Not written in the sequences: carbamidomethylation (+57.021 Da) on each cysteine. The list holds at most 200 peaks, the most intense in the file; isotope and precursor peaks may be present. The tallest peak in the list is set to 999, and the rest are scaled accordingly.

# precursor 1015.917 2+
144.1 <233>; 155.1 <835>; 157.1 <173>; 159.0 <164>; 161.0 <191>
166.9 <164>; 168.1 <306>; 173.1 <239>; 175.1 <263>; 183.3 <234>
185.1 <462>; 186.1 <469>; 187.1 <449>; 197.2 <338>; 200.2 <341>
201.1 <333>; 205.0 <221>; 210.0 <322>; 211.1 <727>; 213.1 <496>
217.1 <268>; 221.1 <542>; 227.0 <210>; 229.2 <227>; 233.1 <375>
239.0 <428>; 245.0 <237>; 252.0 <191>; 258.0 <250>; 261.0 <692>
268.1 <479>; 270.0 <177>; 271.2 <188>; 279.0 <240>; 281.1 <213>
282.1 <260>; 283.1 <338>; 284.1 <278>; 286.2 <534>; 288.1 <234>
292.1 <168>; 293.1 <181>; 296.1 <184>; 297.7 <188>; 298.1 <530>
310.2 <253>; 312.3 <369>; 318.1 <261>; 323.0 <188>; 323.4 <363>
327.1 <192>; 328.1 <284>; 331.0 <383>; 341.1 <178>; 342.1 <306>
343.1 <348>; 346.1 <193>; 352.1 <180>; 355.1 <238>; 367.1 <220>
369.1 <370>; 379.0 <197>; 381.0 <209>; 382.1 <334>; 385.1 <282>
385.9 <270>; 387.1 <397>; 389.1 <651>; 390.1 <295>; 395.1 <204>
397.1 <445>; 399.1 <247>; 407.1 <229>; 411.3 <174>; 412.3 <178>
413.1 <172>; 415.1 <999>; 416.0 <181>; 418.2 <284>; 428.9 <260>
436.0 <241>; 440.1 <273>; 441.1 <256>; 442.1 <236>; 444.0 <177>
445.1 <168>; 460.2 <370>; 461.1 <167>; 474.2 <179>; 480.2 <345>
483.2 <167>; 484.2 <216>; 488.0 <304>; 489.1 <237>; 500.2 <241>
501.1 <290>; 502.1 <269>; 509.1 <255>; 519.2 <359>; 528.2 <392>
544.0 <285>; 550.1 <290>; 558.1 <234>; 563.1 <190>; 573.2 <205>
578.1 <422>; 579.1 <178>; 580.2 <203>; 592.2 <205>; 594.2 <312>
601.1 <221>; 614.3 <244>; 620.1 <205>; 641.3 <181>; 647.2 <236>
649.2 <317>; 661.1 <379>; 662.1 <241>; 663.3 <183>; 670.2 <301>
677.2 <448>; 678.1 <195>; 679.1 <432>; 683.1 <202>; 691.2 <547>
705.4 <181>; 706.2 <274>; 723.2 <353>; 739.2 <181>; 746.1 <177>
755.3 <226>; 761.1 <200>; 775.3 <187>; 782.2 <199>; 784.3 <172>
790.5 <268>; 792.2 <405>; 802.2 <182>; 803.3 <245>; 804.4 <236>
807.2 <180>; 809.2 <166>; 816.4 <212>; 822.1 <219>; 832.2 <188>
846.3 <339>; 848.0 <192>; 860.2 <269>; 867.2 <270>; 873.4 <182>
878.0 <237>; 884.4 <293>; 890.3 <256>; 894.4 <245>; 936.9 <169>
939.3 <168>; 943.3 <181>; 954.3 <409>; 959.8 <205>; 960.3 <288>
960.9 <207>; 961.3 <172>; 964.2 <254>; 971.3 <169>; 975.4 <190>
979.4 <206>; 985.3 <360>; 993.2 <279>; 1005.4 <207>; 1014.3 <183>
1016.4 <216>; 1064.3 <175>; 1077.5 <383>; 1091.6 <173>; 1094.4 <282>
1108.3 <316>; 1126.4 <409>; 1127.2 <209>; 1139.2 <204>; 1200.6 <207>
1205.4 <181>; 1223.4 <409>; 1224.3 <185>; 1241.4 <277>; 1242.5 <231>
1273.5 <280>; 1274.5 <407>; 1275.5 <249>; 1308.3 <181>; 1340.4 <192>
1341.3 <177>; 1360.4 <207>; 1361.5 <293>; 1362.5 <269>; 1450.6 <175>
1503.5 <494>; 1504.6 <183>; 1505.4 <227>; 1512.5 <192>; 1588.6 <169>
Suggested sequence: LPGMEYVDGDFQCHTFD (99%)
Calculated mass: 2029.8186 Da
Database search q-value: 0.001
Peptide ends: one end was not made by the enzyme
Labelled peaks: 211.1 b2, 268.1 b3, 281.1 y2, 381.0 b4-H2O, 382.1 y3, 399.1 b4, 500.2 a5, 501.1 y4-H2O, 519.2 y4, 528.2 b5, 679.1 y5, 691.2 b6, 807.2 y6, 954.3 y7, 1077.5 b10, 1126.4 y9, 1127.2 y9 isotope, 1241.4 y10, 1242.5 y10 isotope, 1340.4 y11, 1341.3 y11 isotope, 1503.5 y12, 1504.6 y12 isotope, 1512.5 b13

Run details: Proteins were subjected to digestion with trypsin. Peptide fragmentation: HCD. MS2 resolution: low (0.5 m/z tolerance).